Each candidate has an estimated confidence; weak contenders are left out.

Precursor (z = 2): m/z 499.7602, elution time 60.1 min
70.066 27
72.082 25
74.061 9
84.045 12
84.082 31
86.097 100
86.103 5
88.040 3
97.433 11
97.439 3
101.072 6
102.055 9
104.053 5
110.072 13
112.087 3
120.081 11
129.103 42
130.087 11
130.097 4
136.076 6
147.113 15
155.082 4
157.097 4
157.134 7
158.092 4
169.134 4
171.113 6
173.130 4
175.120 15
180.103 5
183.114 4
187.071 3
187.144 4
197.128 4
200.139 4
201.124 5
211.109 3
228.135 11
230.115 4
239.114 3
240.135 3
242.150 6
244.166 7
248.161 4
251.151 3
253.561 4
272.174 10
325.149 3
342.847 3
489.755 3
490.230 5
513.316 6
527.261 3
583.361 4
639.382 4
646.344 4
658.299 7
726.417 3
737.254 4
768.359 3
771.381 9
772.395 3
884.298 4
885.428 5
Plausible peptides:
- INIMNHEK - secure
Modified residues: none | Calculated monoisotopic mass: 997.5015 Da | Error: +4.3 ppm | Cleavages seen: 5 of 7 | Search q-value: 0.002 | Protein match: Ribosomal biogenesis factor (Rbis, Q0VG62) | Location: 39-46 | Taxon: Mus musculus | Measured neutral mass: 997.506 Da | Residues the ladder does not order: N5-E7
Ions assigned:
- E-H2O immonium, 84.045
- K-NH3 immonium, 84.082
- L/I immonium, 86.097
- E immonium, 102.055
- M immonium, 104.053
- H immonium, 110.072
- y1-H2O, 129.103
- y1-NH3, 130.087
- y1, 147.113
- a2, 200.139
- b2-NH3, 211.109
- b2, 228.135
- y4, 527.261
- y5, 658.299
- y6, 771.381
- y7, 885.428

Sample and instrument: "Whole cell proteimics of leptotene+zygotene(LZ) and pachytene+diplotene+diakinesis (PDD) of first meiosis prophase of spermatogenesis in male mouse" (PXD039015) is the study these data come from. Sample: Mus musculus. The protease used was trypsin. Which instrument and fragmentation? Q Exactive Plus and HCD.